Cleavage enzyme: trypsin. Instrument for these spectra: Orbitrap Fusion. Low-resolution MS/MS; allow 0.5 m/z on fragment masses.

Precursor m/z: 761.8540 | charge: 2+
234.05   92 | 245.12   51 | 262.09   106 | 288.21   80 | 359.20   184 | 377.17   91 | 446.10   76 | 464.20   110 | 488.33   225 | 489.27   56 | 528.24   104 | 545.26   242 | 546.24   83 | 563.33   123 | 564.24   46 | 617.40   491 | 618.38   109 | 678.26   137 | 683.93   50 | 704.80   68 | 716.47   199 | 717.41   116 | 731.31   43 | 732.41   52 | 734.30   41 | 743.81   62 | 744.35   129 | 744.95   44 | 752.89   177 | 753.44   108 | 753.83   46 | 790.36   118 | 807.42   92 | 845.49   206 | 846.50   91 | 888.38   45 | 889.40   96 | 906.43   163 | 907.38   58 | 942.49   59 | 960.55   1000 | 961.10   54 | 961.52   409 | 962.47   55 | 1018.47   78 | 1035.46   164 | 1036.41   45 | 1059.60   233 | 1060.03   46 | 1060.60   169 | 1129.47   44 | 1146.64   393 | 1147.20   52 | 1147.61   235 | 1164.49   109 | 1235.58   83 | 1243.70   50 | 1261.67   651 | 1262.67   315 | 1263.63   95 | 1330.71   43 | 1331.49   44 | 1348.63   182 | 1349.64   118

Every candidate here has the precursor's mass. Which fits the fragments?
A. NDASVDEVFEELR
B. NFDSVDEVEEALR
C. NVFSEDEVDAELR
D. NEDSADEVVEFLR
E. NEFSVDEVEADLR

Select B (NFDSVDEVEEALR). Matched b and y ions: 7 for A, 22 for B, 6 for C, 8 for D and 4 for E.

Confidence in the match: confident
Peak labels: 288.21 = y2+ +LR; 488.33 = y4+ +EA; 617.40 = y5+ +E; 716.47 = y6+ +V; 845.49 = y7+ +E; 960.55 = y8+ +D; 1059.60 = y9+ +V; 1146.64 = y10+ +S; 1261.67 = y11+ +D; 704.80 = y12++ +F; 262.09 = b2+ +NF; 377.17 = b3+ +D; 464.20 = b4+ +S; 563.33 = b5+ +V; 678.26 = b6+ +D; 807.42 = b7+ +E; 906.43 = b8+ +V; 1035.46 = b9+ +E; 1164.49 = b10+ +E; 1235.58 = b11+ +A; 1348.63 = b12+ +L; 942.49 = y8-H2O+; 1243.70 = y11-H2O+; 245.12 = b2-NH3+; 446.10 = b4-H2O+; 545.26 = b5-H2O+; 790.36 = b7-NH3+; 888.38 = b8-H2O+; 889.40 = b8-NH3+; 1018.47 = b9-NH3+; 1330.71 = b12-H2O+; 1331.49 = b12-NH3+; 234.05 = a2+; 359.20 = b3-H2O+ or y3+; 752.89 = parent-H2O++; 489.27 = y4+ M+1; 564.24 = b5+ M+1; 618.38 = y5+ M+1; 717.41 = y6+ M+1; 846.50 = y7+ M+1; 907.38 = b8+ M+1; 1036.41 = b9+ M+1; 1262.67 = y11+ M+1; 1349.64 = b12+ M+1